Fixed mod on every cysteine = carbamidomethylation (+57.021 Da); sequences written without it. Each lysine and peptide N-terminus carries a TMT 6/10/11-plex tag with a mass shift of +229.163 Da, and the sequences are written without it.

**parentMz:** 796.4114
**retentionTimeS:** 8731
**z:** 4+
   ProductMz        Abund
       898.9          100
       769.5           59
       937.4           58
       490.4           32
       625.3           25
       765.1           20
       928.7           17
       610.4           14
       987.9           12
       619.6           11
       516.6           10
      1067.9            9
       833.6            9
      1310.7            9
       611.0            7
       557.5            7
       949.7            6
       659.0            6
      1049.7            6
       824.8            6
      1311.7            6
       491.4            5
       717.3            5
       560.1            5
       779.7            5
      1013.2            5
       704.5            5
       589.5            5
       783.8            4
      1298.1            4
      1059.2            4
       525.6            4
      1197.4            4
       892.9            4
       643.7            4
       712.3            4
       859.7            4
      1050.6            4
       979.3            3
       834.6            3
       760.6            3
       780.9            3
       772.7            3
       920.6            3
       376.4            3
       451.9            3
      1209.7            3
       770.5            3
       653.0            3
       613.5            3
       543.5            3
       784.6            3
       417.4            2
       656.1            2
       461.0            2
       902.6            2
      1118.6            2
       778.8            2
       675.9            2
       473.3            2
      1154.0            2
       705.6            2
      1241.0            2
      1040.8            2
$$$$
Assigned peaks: 376.4 y1 +K; 490.4 y2 +N; 589.5 y3 +V; 937.4 y15++; 625.3 y15+++; 987.9 y16++ +T; 1067.9 y17++ +C; 557.5 b3 +TLI; 704.5 b4 +F; 833.6 b5 +E; 920.6 b6 +S; 1049.7 b7 +E; 1209.7 b8 +C; 1310.7 b9 +T; 473.3 y2-NH3; 902.6 b6-H2O; 491.4 y2 isotope; 705.6 b4 isotope; 834.6 b5 isotope; 1050.6 b7 isotope; 1311.7 b9 isotope
Candidate sequences:
  TLIFESECTPQSQFSIHASSNVNK	0.99
Calculated mass: 3181.6120 Da
Precursor mass error: +1.4 ppm
Bond coverage: 10 of 23
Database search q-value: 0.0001
Protein match: tRNA (guanine(27)-N(2))-dimethyltransferase (TRMT1L, Q7Z2T5)
Location: 562-585
Residues whose order the peaks leave open: T1-I3, P10-N21

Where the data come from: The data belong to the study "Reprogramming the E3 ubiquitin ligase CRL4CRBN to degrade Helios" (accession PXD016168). Source organism: Homo sapiens. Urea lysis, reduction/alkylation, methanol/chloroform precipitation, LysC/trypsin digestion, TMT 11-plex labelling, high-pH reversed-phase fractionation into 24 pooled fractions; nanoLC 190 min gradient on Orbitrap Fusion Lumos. Recorded for this sample: run type: fraction series; strain: Jurkat; material: cells; health: T-cell acute lymphoblastic leukemia cell line; time: 4 hours; tmt channels: vehicle (DMSO) x3, ALV1 1 µM, ALV2 1 µM; fraction: 19. Cleavage enzyme: trypsin. The mass spectrometer used was Orbitrap Fusion Lumos, with CID as the fragmentation method. Low-resolution MS/MS; allow 0.5 m/z on fragment masses.